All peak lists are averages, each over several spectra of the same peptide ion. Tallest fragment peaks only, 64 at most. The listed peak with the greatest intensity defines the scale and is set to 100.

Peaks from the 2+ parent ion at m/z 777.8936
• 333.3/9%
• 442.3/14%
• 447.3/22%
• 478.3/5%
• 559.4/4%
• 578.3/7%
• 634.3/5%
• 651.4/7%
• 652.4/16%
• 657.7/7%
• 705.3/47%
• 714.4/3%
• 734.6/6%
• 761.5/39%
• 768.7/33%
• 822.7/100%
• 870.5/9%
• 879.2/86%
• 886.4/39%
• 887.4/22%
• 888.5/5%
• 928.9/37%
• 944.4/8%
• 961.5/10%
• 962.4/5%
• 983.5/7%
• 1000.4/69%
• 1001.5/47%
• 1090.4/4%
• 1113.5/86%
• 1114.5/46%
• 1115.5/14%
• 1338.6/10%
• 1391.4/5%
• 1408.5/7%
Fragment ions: 333.3 [y3 +DAK], 447.3 [y4 +N], 886.4 [y7 +YEF], 1000.4 [y8 +N], 1113.5 [y9 +L], 442.3 [b5], 961.5 [b9], 705.3 [y6-18], 983.5 [y8-17], 651.4 [b7-18], 652.4 [b7-17], 944.4 [b9-17], 1090.4 [b10-18], 768.7 [prec-18(2+)], 887.4 [y7 isotope], 962.4 [b9 isotope], 1001.5 [y8 isotope], 1114.5 [y9 isotope]
Hits:
  AVASILNYEFNDAK	99%
Backbone bonds with an ion: 6 of 13

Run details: Organism: Plasmodium falciparum. The fragments were produced by CID. Fragment tolerance: 0.5 m/z.